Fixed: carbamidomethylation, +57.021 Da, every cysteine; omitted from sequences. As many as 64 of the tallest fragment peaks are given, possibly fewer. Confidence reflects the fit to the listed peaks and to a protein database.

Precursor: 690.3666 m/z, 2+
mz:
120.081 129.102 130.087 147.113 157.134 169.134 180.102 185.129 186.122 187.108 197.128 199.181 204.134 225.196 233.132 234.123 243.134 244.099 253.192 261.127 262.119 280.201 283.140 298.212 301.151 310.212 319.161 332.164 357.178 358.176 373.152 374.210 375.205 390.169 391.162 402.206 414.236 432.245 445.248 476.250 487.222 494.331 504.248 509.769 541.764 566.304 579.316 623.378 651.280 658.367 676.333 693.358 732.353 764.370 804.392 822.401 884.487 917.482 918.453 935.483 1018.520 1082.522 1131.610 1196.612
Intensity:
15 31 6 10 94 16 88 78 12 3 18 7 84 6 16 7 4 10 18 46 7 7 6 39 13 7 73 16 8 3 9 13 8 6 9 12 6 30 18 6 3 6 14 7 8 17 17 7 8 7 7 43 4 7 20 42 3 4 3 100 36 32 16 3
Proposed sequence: ALLM[+15.9949]LENFIDGK (99%)
Modified residues: oxidation on M4 | Formula: C62H102N14O19S | Calculated monoisotopic mass: 1378.7166 Da | Protein match: 2-aminomuconic semialdehyde dehydrogenase (ALDH8A1, Q9H2A2) | Location: 6-17 | Organism: Homo sapiens | Precursor neutral mass: 1378.719 Da | Stretches of unproven order: A1-L2
Labelled peaks: 120.081 Imm-F, 129.102 y1-H2O, 130.087 y1-NH3, 147.113 y1, 157.134 a2, 185.129 b2, 186.122 y2-H2O, 187.108 y2-NH3, 204.134 y2, 233.132 int. LM[+15.9949]-CO, 234.123 int. NF-CO, 243.134 int. LE, 261.127 int. LM[+15.9949], 262.119 int. NF, 280.201 b3-H2O, 298.212 b3, 301.151 y3-H2O, 319.161 y3, 357.178 int. LEN, 373.152 int. ENF-H2O, 374.210 int. LLM[+15.9949], 375.205 int. NFI, 390.169 int. M[+15.9949]LE, 391.162 int. ENF, 414.236 y4-H2O, 432.245 y4, 445.248 b4, 494.331 b5-CH4SO, 504.248 int. LENF, 541.764 y9^2+, 579.316 y5, 623.378 b6-CH4SO, 658.367 parent-CH4SO^2+, 676.333 y6-NH3, 693.358 y6, 804.392 y7-H2O, 822.401 y7, 884.487 b8-CH4SO, 917.482 y8-H2O, 918.453 y8-NH3, 935.483 y8, 1018.520 y9-CH4SO, 1082.522 y9, 1131.610 y10-CH4SO

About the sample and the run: Sample source (organism): Homo sapiens. The fragments were produced by HCD.